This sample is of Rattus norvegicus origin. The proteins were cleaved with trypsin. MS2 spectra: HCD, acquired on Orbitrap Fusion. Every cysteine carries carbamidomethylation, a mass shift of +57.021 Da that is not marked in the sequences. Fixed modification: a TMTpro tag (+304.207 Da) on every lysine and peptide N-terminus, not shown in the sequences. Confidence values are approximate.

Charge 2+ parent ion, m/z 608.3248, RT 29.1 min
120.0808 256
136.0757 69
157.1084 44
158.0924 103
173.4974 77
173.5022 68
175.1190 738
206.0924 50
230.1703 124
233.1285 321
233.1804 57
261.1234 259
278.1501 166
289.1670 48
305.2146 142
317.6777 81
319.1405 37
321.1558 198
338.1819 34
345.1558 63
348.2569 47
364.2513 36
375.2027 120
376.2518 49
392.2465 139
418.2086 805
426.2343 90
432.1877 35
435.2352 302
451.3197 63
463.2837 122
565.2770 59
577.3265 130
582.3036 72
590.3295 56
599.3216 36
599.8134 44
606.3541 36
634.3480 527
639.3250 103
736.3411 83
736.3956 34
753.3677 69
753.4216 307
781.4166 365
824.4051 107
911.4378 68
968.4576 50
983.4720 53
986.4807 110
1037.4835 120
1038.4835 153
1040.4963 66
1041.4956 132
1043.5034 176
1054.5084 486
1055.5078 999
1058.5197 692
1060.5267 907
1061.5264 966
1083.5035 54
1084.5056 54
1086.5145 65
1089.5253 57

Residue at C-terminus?
Arginine, symbol R.

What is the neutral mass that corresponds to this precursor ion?
Subtract 1.00728 from the m/z and multiply the result by 2: 1214.635 Da.

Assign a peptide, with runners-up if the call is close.
SANGFPYR [very strong]

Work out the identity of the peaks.
| m/z | ion |
|---|---|
| 418.2086 | y_3-NH3 |
| 175.1190 | y_1 |
| 634.3480 | b_4 |
| 781.4166 | b_5 |
| 753.4216 | a_5 |
| 435.2352 | y_3 |
| 120.0808 | immonium F |
| 321.1558 | y_2-NH3 |
| 305.2146 | cleaved tag |
| 392.2465 | b_1 |
| 577.3265 | b_3 |
| 463.2837 | b_2 |
| 824.4051 | y_7 |
| 639.3250 | y_5 |
| 158.0924 | y_1-NH3 |
| 736.3411 | y_6-NH3 |
| 582.3036 | y_4 |
| 753.3677 | y_6 |
| 136.0757 | immonium Y |
| 565.2770 | y_4-NH3 |
| 599.8134 | parent-NH3²⁺ |
| 157.1084 | y_1-H2O |
| 319.1405 | internal NGF |
| 606.3541 | a_4 |
| 599.3216 | parent-H2O²⁺ |
| 364.2513 | a_1 |
| 338.1819 | y_2 |